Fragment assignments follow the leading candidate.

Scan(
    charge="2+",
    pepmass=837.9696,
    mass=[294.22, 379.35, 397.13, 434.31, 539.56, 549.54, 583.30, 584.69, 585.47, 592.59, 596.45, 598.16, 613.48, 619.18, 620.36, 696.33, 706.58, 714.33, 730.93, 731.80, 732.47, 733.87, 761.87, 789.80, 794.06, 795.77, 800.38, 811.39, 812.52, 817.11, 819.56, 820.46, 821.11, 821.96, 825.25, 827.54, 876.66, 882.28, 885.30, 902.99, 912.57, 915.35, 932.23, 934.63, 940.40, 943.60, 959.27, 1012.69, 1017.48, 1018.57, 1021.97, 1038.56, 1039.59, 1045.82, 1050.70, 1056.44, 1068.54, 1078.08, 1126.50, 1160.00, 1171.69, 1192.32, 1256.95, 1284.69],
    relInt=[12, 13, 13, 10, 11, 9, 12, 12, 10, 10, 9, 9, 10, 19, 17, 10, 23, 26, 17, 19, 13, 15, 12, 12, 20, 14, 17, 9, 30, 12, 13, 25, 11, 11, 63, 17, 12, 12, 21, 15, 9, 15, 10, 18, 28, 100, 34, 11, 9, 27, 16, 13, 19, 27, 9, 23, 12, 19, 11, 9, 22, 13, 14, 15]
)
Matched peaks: [(434.31, "y4"), (943.60, "y9"), (1056.44, "y10 +I"), (1171.69, "y11 +D"), (1284.69, "y12 +L"), (619.18, "b6"), (732.47, "b7 +I"), (1126.50, "b11"), (1039.59, "y10-NH3"), (714.33, "b7-H2O"), (827.54, "b8-H2O")]
Plausible peptides:
#1 FGSVLDIIPLADSVTK	98%
Mods: none
Precursor error: +0.4 ppm
Backbone bonds with an ion: 6 of 15
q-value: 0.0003
Observed mass: 1673.925 Da

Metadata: The sample originates from Oryza sativa. Conditions of this sample: material: undifferentiated cultured cells; extract: tryptic digest. Digestion of the proteins employed trypsin. The instrument used was LTQ Orbitrap. Expect fragment mass errors of up to 0.5 m/z.